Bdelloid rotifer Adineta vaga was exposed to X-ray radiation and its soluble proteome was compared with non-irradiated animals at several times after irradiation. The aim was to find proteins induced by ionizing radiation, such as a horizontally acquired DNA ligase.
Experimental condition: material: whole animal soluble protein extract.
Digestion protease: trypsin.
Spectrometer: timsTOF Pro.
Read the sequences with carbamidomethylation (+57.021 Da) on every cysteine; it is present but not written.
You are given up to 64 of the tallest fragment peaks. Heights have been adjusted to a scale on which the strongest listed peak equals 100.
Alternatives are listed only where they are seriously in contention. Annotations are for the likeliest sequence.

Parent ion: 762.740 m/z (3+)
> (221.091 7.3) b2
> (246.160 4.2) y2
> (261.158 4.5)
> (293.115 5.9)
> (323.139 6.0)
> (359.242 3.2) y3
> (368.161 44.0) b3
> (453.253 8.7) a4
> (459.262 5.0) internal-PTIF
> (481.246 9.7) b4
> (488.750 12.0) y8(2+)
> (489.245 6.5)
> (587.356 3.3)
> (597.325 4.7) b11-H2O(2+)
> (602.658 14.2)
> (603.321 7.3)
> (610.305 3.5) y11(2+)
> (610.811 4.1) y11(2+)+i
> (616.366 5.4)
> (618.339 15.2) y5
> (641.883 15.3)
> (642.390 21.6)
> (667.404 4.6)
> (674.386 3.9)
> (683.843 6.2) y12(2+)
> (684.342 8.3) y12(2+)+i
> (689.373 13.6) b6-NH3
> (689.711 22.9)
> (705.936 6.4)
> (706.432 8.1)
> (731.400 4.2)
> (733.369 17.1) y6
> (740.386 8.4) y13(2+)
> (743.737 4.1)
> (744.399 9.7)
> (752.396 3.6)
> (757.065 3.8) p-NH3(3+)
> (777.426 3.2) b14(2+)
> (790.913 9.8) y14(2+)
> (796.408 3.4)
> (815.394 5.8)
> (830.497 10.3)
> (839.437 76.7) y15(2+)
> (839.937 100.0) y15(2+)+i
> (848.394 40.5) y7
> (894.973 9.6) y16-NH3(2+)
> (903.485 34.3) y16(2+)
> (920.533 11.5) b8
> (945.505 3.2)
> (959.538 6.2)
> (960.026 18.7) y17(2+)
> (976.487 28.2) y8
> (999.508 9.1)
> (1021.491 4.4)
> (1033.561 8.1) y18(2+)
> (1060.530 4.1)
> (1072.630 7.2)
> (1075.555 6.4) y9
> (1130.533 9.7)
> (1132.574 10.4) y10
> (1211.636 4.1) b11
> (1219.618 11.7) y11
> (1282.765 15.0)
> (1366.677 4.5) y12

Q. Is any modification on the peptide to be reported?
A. Negative.

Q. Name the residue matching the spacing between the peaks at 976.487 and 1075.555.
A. The residue matching the gap of 99.068 is valine (V), residue mass 99.068.

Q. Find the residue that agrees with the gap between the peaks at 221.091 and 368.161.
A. Gap 147.070: phenylalanine (F), residue mass 147.068.

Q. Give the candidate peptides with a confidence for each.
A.
1. GYFIKPTIFSGVKDDMQIAR - 0.99

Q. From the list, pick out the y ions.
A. y2, y3, y5, y6, y7, y8, y9, y10, y11, y12, y13, y14, y15, y16, y17 and y18.

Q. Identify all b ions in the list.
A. b2, b3, b4, b8, b11 and b14.

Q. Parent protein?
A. Aldehyde dehydrogenase domain-containing protein (EDS130_LOCUS2973, A0A813QAK7, Adineta ricciae), residues 390 to 409 (shared; other genes: 1).

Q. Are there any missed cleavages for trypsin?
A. Total missed: 1 (after K13).